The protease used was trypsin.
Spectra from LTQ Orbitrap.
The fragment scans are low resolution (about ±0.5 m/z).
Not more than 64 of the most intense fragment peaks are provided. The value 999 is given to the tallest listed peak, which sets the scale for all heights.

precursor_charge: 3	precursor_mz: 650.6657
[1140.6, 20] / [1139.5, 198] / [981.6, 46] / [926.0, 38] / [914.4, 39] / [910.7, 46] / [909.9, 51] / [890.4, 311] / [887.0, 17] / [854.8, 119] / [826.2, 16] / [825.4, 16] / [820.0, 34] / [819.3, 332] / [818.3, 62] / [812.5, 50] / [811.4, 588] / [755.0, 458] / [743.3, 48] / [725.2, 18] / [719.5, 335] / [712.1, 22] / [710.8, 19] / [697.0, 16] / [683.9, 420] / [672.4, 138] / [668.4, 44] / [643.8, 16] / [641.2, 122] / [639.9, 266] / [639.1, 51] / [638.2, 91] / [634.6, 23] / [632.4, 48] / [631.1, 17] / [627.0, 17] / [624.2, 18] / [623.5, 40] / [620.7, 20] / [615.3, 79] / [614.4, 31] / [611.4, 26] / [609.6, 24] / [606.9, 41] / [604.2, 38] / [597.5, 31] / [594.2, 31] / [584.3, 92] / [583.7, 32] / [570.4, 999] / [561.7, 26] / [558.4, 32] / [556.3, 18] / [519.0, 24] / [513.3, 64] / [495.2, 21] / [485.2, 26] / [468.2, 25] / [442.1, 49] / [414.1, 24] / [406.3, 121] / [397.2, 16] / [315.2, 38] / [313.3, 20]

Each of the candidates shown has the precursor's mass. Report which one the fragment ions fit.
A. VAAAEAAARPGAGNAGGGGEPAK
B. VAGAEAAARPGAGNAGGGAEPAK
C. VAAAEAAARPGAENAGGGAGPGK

VAAAEAAARPGAGNAGGGGEPAK (A).

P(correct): 0.99
Explained peaks: 313.3 = b4 | 315.2 = y3 | 406.3 = b9++ | 495.2 = b6-H2O | 513.3 = b6 | 519.0 = b12++ | 558.4 = y6 | 570.4 = y14++ | 584.3 = b7 | 615.3 = y7 | 668.4 = b16++ | 672.4 = y8 | 683.9 = y16++ | 719.5 = y17++ | 743.3 = y9 | 755.0 = y18++ | 811.4 = b9 | 812.5 = b9 isotope | 818.3 = b20++ | 819.3 = y19++ | 854.8 = y20++ | 890.4 = y21++ | 914.4 = y11 | 926.0 = y22++ | 1139.5 = y14 | 1140.6 = y14 isotope